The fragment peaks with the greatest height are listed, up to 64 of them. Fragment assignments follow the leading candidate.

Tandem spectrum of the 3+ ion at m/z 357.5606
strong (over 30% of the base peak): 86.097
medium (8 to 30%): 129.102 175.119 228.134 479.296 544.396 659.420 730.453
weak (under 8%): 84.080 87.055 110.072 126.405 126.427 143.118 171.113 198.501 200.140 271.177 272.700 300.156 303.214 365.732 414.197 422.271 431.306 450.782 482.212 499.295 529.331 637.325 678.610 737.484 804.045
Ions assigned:
730.453 y_6
365.732 y_6(2+)
422.271 y_7(2+) +L
479.296 y_8(2+) +N
228.134 b_2 +LN
129.102 y_1-H2O
200.140 a_2
84.080 imm(K-NH3)
86.097 imm(L/I)
87.055 imm(N)
Possible sequences: {"LNLLNRLSK": "90%"}
Mods: none; Formula: C47H87N15O13; Explained intensity: 66%; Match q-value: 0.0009; From protein: Aminotransferase class V domain-containing protein (SMACR_09753, A0A8S8ZUI0); Taxon: Sordaria macrospora; Precursor neutral mass: 1069.660 Da; Order not shown by the fragments: L4-K9

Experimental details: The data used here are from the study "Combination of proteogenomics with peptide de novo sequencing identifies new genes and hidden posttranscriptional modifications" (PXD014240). The sample analysed here came from Sordaria macrospora. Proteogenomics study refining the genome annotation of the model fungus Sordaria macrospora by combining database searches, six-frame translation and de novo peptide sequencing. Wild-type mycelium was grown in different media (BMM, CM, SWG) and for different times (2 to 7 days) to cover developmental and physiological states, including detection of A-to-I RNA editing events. Sample details: strain: R19027 (wild type); genotype: wild type; genome: PRJNA391581; material: mycelium; time: 7 days; medium: BMM liquid medium; method: trypsin digestion, pH 8. Enzymatic digestion was performed using trypsin.